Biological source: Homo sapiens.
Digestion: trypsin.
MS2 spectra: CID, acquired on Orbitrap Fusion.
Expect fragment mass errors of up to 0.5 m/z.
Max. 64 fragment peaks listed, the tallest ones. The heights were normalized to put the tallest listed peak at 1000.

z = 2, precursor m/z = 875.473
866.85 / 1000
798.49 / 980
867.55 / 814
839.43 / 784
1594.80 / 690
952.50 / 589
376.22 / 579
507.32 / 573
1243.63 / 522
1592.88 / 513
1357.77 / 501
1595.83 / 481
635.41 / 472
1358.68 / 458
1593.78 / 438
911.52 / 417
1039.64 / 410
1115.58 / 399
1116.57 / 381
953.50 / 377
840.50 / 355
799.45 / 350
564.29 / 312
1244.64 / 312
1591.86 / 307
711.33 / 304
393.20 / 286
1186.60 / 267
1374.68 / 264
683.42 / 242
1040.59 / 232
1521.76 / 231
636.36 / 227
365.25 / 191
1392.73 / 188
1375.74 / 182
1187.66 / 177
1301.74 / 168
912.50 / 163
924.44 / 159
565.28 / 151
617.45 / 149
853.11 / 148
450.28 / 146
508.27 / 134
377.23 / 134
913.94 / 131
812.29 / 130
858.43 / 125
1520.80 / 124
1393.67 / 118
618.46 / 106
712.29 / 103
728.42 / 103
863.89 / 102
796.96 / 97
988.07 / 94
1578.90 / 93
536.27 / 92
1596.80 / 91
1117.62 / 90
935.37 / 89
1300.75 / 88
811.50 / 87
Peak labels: y1 +K[+229.1629] = 376.22 | y2 +M = 507.32 | y3 +Q = 635.41 | y4 +Y = 798.49 | y5 +L = 911.52 | y6 +Q = 1039.64 | y7 +F = 1186.60 | y8 +N = 1300.75 | y9 +G = 1357.77 | b1 +[+229.1629]-Y = 393.20 | b2 +G = 450.28 | b3 +N = 564.29 | b4 +F = 711.33 | b5 +Q = 839.43 | b6 +L = 952.50 | b7 +Y = 1115.58 | b8 +Q = 1243.63 | b9 +M = 1374.68 | y3-H2O = 617.45 | a1 = 365.25 | a3 = 536.27 | a4 = 683.42 | prec-H2O^2 = 866.85 | y1 isotope = 377.23 | y2 isotope = 508.27 | b3 isotope = 565.28 | y3 isotope = 636.36 | b4 isotope = 712.29 | y4 isotope = 799.45 | b5 isotope = 840.50 | y5 isotope = 912.50 | b6 isotope = 953.50 | y6 isotope = 1040.59 | y7 isotope = 1187.66 | b8 isotope = 1244.64 | y9 isotope = 1358.68 | b9 isotope = 1375.74
Call: [+229.1629]-YGNFQLYQMK[+229.1629] (prob. 99%)
Mods: a TMT 6/10/11-plex tag on the N-terminus and a TMT 6/10/11-plex tag on K10 | Intensity explained: 68% | Bond coverage: 9 of 9 | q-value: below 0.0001 | Measured neutral mass: 1748.931 Da